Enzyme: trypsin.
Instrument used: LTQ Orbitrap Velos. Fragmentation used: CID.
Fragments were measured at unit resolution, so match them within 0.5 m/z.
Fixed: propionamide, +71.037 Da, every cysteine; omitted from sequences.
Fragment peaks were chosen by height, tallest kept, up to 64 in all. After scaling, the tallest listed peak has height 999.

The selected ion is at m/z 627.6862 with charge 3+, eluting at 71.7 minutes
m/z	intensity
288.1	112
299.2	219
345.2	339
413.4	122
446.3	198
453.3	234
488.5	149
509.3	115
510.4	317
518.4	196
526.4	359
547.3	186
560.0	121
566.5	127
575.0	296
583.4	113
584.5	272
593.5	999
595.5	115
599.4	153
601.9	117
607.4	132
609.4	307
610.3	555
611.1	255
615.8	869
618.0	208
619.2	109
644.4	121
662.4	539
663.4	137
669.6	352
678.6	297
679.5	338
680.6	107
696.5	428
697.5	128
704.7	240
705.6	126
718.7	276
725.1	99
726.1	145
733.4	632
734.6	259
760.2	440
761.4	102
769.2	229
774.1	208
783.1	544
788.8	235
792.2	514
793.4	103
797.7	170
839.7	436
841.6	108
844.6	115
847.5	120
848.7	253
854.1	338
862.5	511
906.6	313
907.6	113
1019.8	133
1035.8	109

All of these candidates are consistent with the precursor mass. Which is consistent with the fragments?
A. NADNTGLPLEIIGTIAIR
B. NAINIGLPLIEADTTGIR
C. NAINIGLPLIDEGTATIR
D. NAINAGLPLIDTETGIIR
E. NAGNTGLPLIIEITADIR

NAINIGLPLIEADTTGIR, choice B.

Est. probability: 99%
Fragment annotation:
593.5: y11^2+
733.4: y7
610.3: b12^2+
662.4: y6
792.2: y15^2+
862.5: y8
760.2: b15-H2O^2+
696.5: b7
526.4: b5
345.2: y3
854.1: b17^2+
510.4: b10^2+
906.6: b9
678.6: y13^2+
575.0: b11^2+
718.7: b14^2+
734.6: y7 iso1
848.7: y16^2+
769.2: b15^2+
299.2: b3
446.3: y4
547.3: y5
797.7: b16^2+
488.5: y9^2+
663.4: y6 iso1
1019.8: b10
697.5: b7 iso1
413.4: b4
644.4: y6-H2O
509.3: b5-NH3
583.4: b6
907.6: b9 iso1
288.1: y2